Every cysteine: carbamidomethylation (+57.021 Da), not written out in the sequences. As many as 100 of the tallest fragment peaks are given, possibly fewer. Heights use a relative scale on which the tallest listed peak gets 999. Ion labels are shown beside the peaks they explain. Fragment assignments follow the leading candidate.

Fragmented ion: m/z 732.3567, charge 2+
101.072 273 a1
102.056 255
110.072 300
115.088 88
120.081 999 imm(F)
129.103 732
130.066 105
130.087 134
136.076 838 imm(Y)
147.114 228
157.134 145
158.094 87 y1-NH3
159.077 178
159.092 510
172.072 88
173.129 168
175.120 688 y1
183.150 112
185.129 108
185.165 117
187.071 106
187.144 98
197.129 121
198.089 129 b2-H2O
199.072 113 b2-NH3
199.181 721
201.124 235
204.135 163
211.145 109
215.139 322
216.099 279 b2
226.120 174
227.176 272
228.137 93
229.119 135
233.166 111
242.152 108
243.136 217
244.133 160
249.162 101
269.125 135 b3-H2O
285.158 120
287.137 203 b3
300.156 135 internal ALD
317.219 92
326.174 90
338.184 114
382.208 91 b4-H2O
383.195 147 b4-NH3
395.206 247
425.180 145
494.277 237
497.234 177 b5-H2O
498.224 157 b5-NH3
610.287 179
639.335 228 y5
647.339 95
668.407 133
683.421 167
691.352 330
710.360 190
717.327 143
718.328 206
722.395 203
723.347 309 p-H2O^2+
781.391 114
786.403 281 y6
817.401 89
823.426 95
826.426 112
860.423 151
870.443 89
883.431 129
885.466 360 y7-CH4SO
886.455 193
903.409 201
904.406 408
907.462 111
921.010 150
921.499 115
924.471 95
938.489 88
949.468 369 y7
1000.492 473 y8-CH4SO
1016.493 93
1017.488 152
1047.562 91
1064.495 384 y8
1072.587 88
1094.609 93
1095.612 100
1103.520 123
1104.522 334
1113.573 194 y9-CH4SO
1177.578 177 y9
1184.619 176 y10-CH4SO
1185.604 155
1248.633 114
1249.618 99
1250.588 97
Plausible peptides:
- QSALDYFM[+15.9949]FAVR, 99%
PTMs: oxidation on M8
Chemical formula: C67H98N16O19S
Monoisotopic mass: 1462.6915 Da
Precursor mass error: +5.0 ppm
Intensity explained: 36%
Bond coverage: 7 of 11
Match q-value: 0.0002
From protein: Opioid growth factor receptor (OGFR, Q9NZT2)
Location: 251-262
Protein's organism: Homo sapiens
Measured neutral mass: 1462.699 Da
Order taken from the database: Q1-S2, M8-V11

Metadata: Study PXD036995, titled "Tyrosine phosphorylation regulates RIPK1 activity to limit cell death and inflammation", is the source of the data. The sample under study is from Homo sapiens. Experimental condition: strain: HEK293T; material: cells; genotype: overexpression of Flag-tagged human RIPK1; treatment: anti-Flag pull-down of Flag-RIPK1; extract: anti-Flag immunoprecipitate, in-gel tryptic digest. The protein sample was treated with trypsin for digestion. Data were collected with HCD fragmentation on Orbitrap Fusion.